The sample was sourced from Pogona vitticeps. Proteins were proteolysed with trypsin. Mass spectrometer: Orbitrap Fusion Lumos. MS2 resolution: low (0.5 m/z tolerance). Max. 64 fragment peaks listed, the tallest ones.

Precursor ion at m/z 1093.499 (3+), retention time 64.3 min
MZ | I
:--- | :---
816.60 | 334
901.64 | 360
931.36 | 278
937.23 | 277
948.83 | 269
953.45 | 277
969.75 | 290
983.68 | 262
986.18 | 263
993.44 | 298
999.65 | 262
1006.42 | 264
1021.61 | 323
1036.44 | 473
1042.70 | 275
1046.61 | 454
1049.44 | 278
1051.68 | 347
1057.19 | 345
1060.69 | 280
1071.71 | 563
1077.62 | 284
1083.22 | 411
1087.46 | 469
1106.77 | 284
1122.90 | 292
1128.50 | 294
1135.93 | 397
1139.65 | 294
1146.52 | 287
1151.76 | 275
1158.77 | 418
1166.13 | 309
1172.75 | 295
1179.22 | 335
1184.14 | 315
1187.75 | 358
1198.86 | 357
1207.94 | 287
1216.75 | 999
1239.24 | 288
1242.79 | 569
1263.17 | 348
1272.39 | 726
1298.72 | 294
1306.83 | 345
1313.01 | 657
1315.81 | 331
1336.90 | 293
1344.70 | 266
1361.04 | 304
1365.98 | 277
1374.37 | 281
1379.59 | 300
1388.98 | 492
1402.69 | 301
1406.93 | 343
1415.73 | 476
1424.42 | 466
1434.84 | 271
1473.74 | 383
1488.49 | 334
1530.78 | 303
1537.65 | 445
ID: GGAFDGTLQGPFGHGYGEGAGEGIDDADWVVAR (prob. 90%)
Formula: C144H204N40O49 | Matched intensity: 16% | Bond coverage: 8 of 32 | Protein match: EH domain-containing protein 3 (LOC110082565, A0ABM5GMH0) | Neutral mass: 3277.475 Da
Explained peaks: {"y11 or y24^2+": 1216.75, "y9": 1046.61, "y14": 1473.74, "y7": 816.60, "y15": 1530.78, "y13": 1402.69, "y22^2+": 1139.65, "b23^2+": 1060.69, "y8": 931.36}